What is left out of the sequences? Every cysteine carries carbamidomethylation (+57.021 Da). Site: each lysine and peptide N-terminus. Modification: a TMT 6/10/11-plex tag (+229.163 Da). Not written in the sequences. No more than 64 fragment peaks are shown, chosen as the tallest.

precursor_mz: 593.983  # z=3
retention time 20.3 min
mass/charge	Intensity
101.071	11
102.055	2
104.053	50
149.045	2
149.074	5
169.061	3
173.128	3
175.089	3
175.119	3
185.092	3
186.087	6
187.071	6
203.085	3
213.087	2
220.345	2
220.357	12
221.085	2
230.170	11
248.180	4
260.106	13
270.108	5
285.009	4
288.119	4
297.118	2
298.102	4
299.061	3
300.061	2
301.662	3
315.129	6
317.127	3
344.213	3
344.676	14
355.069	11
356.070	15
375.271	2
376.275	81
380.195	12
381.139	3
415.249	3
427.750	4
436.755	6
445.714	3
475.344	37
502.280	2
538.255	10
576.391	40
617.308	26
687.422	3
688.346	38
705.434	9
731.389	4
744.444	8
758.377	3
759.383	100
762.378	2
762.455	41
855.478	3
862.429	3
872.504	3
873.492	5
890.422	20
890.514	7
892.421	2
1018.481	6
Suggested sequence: NASDAAMQGETVK
Confidence in the match: 0.99
Mods: only the fixed ones | Calculated mass: 1778.9238 Da | Explained intensity: 80% | Backbone bonds with an ion: 12 of 12 | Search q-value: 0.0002 | Observed mass: 1778.927 Da
Annotation: y1 376.275; y2 475.344; y3 576.391; y4 705.434; y5 762.455; y6 890.514; b1 344.213; b2 415.249; b3 502.280; b4 617.308; b5 688.346; b6 759.383; b7 890.422; b8 1018.481; y4-H2O 687.422; y5-H2O 744.444; y6-H2O 872.504; y6-NH3 873.492; y6-H2O 2+ 436.755; a6 731.389; a7 862.429; AM-CO internal 175.089; QG internal 186.087; DA internal 187.071; AM internal 203.085; MQ internal 260.106; GET-H2O internal 270.108; GET internal 288.119; QGE-H2O internal 297.118; QGE internal 315.129; MQG internal 317.127; imm(Q) 101.071; imm(E) 102.055; imm(M) 104.053; whole tag 230.170

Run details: Taxonomy: Oceanidesulfovibrio marinus. Conditions of this sample: run type: fraction series; strain: CS1; material: cells. The peptides result from digestion with trypsin. Mass spectrometer Q Exactive Plus, fragmentation HCD.